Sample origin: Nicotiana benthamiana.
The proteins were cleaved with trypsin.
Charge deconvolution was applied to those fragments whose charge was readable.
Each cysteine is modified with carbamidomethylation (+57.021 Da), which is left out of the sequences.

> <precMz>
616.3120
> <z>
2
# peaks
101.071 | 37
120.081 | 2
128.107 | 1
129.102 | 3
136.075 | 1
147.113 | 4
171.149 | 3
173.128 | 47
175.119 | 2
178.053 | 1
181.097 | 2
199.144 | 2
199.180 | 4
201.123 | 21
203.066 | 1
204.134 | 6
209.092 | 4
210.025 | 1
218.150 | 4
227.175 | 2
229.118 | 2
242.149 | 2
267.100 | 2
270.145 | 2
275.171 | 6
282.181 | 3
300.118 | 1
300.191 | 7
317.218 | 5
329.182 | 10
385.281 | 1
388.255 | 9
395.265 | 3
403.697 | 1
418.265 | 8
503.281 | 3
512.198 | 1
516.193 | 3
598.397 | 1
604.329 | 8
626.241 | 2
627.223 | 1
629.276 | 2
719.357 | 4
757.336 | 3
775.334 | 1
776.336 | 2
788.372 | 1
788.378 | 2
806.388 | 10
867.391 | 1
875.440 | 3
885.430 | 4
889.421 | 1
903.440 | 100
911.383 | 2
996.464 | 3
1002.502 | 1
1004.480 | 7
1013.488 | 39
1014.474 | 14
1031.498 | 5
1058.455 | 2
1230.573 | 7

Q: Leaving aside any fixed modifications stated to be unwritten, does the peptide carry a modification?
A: No, none.

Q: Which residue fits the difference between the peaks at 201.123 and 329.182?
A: Difference 128.059, in line with glutamine (Q) (residue mass 128.059).

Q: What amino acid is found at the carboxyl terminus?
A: Lysine, i.e. K.

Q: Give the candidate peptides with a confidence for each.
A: SIQPSDTDLGAK
ID confidence: confident, 99%

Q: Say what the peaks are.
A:
147.113 → y1
218.150 → y2
275.171 → y3
388.255 → y4
503.281 → y5
604.329 → y6
719.357 → y7
806.388 → y8
403.697 → y8^2
903.440 → y9
1031.498 → y10
201.123 → b2
329.182 → b3
1014.474 → b10
129.102 → y1-H2O
788.378 → y8-H2O
885.430 → y9-H2O
1013.488 → y10-H2O
996.464 → b10-H2O
173.128 → a2
203.066 → internal SD
229.118 → internal DL
242.149 → internal IQ
300.118 → internal PSD
516.193 → internal PSDTD
629.276 → internal PSDTDL
101.071 → imm(Q)

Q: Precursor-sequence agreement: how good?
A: Taking 616.3119 as the calculated m/z, the error equals +0.2 ppm.

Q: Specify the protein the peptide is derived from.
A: Oxygen-evolving enhancer protein 1, chloroplastic (PSBO, Q40459, Nicotiana tabacum), residues 305 to 316 (shared; other genes: 13).